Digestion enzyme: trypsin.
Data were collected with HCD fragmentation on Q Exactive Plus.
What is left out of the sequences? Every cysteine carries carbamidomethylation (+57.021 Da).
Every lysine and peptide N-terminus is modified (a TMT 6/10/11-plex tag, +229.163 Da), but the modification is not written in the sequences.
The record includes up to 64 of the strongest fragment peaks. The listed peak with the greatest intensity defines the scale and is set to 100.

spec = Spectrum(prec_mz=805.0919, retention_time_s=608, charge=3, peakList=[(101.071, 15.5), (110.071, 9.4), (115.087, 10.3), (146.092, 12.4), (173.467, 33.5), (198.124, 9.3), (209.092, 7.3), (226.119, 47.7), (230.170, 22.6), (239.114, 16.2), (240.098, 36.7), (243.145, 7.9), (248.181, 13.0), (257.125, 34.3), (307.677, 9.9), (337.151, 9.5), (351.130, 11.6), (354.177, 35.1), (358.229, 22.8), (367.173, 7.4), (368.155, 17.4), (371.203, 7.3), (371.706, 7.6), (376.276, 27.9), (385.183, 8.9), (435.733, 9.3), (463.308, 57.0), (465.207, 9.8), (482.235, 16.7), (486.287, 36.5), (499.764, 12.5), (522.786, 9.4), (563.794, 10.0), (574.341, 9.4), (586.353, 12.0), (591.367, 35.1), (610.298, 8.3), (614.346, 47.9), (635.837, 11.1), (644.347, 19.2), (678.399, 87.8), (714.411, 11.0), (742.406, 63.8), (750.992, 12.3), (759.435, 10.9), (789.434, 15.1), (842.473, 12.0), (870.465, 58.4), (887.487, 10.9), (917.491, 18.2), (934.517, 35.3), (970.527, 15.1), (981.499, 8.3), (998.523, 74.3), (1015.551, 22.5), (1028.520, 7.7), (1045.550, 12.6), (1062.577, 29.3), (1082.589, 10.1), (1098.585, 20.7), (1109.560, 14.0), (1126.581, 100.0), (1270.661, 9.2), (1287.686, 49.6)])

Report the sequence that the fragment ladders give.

The precursor is at m/z 805.0919, its charge is 3+, and its neutral mass is 2412.254 Da.

y ions, from the C-terminus, starting at water plus a proton (19.018):
y1 376.276: +357.258 = K(+229.16)
y2 463.308: +87.032 = S
y3 591.367: +128.059 = Q
y4 678.399: +87.032 = S
y6 934.517: +256.118 = tentatively Q + Q
y7 1062.577: +128.060 = Q
y9 1287.686: +225.109 = a gap, perhaps P + Q
Beyond the last y ion, up to the whole peptide (MH+): 1125.58 = a stretch of undetermined residues

Reading from the N-terminal end, the b series starts at a proton (1.007):
b1 358.229: +357.222 = Q with the terminal +229.16
b2 486.287: +128.058 = Q
b3 614.346: +128.059 = Q
b4 742.406: +128.060 = Q
b5 870.465: +128.059 = Q
b6 998.523: +128.058 = Q
b7 1126.581: +128.058 = Q

These steps get as far as QQQQQQQ(225.109 Da)Q(256.118 Da)SQSK, leaving the gaps open.

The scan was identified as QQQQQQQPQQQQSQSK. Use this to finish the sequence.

- PQ: calculated 225.111, observed 225.109
- QQ: calculated 256.117, observed 256.118
Its calculated mass is 2412.251 Da, and the precursor gives 2412.254.

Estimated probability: 0.99
Assignments: 101.071 [immonium Q], 198.124 [QP-CO internal], 226.119 [QP internal], 230.170 [cleaved tag], 257.125 [QQ internal], 354.177 [QQP internal], 358.229 [b1], 376.276 [y1], 385.183 [QQQ internal], 463.308 [y2], 482.235 [QQQP internal], 486.287 [b2], 522.786 [y7-H2O(2+)], 574.341 [y3-NH3], 586.353 [a3], 591.367 [y3], 610.298 [PQQQQ internal], 614.346 [b3], 635.837 [y9-NH3(2+)], 644.347 [y9(2+)], 678.399 [y4], 714.411 [a4], 742.406 [b4], 789.434 [y5-NH3], 842.473 [a5], 870.465 [b5], 917.491 [y6-NH3], 934.517 [y6], 970.527 [a6], 981.499 [b6-NH3], 998.523 [b6], 1028.520 [y15(2+)], 1045.550 [y7-NH3], 1062.577 [y7], 1098.585 [a7], 1109.560 [b7-NH3], 1126.581 [b7], 1270.661 [y9-NH3], 1287.686 [y9]